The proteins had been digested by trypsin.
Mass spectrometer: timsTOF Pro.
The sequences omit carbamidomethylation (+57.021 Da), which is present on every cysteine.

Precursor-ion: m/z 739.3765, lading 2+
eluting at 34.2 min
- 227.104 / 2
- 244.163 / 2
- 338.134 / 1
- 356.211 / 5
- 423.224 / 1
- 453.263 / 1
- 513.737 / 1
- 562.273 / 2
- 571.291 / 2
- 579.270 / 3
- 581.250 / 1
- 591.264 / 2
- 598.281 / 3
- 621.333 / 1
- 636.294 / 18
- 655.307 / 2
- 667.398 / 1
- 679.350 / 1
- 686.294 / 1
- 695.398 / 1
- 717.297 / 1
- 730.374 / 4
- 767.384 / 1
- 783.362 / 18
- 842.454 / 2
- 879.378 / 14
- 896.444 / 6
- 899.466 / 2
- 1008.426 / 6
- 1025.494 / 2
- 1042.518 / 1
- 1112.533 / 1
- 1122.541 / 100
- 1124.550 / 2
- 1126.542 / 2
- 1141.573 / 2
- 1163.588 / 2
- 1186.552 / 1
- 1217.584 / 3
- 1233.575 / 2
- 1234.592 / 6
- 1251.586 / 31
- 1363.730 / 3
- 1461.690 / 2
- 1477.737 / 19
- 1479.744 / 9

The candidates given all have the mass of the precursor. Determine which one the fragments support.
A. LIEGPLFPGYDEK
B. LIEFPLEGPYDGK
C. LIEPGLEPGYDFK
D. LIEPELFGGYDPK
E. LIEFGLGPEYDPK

Selected: D, LIEPELFGGYDPK.

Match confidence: high
Fragment matches: y_2+ (244.16), b_3+ (356.21), b_4+ (453.26), y_5+ (579.27), y_6+ (636.29), a_6+ (667.40), b_6+ (695.40), precursor-H2O++ (730.37), y_7+ (783.36), b_7+ (842.45), y_8+ (896.44), b_8+ (899.47), y_9+ (1025.49), y_10+ (1122.54), y_11-H2O+ (1233.58), b_11+ (1234.59), y_11+ (1251.59), precursor+ (1477.74)